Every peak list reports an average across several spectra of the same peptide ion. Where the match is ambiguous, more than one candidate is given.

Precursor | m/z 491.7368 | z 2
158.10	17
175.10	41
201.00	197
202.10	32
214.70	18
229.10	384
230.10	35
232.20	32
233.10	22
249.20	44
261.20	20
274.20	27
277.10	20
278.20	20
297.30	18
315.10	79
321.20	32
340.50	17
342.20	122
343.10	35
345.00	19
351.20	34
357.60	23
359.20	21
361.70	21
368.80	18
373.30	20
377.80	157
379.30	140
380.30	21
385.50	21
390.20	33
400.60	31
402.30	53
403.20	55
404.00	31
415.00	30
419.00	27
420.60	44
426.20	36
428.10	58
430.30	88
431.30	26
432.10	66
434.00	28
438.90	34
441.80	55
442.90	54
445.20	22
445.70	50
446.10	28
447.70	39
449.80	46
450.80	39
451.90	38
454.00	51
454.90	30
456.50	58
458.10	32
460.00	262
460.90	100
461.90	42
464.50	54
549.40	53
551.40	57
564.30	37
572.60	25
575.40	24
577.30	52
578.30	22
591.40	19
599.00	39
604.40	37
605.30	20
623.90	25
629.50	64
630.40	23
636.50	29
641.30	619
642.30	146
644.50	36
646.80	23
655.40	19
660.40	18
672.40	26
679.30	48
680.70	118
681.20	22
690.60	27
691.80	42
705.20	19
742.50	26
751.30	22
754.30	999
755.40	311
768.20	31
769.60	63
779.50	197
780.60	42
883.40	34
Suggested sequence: VELFDM[Oxidation]GR
Reliability: very high, 99%
Mods: oxidation on M6
Explained intensity: 48%
From protein: Acid phosphatase (pho1, P08091)
Species: Schizosaccharomyces pombe
Order not shown by the fragments: F4-D5
Annotation: 175.10 [y1], 232.20 [y2], 379.30 [y3], 641.30 [y5], 754.30 [y6], 377.80 [y6^2+], 883.40 [y7], 229.10 [b2], 342.20 [b3], 751.30 [b6], 201.00 [a2], 380.30 [y3 iso1], 642.30 [y5 iso1], 755.40 [y6 iso1]

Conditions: Biological source: Schizosaccharomyces pombe. Fragmentation technique: CID. Fragment masses are of low resolution, good to about 0.5 m/z.